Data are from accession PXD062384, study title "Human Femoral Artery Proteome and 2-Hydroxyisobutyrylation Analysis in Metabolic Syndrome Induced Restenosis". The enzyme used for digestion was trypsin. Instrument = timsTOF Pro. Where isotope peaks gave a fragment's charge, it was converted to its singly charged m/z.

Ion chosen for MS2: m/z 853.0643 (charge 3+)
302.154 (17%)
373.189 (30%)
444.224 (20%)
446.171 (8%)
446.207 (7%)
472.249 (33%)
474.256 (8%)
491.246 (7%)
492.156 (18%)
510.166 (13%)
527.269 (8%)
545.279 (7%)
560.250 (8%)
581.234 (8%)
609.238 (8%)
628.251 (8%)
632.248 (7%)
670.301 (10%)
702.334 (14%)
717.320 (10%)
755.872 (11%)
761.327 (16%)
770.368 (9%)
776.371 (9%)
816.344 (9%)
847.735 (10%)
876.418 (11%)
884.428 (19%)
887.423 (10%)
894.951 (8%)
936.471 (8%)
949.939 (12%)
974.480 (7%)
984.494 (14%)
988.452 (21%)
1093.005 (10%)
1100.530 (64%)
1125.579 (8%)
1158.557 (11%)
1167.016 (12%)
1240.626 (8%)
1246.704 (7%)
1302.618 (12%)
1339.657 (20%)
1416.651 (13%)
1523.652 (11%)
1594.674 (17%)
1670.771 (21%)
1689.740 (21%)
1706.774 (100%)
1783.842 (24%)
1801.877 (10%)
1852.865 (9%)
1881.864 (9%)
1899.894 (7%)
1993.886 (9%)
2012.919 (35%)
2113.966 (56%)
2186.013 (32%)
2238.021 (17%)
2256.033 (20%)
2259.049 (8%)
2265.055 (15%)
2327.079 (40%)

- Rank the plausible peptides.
  MVAAATNN[+0.9840]LC[+57.0215]EAANAAVQGHASQEK - 85%; alternatively MVAAATN[+0.9840]NLC[+57.0215]EAANAAVQGHASQEK - 10%
Too few site-determining ions to place the modification firmly.

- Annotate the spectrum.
  b3 (302.154) | b4 (373.189) | b5 (444.224) | y4 (491.246) | b6-H2O (527.269) | b6 (545.279) | y15^2 (755.872) | y8 (884.428) | b9 (887.423) | y18^2 (949.939) | y21^2 (1093.005) | y11 (1125.579) | y16 (1670.771) | y17 (1783.842) | y18-NH3 (1881.864) | y19 (2012.919) | y20 (2113.966) | y22-H2O (2238.021) | y22 (2256.033) | y23 (2327.079)

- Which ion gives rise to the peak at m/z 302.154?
  The peak at m/z 302.154 belongs to b3, i.e. the first 3 residues (MVA), charge 1+.

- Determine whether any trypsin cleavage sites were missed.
  Missed cleavages: none.

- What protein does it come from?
  Talin-1 (TLN1, Q9Y490), residues 2399 to 2423.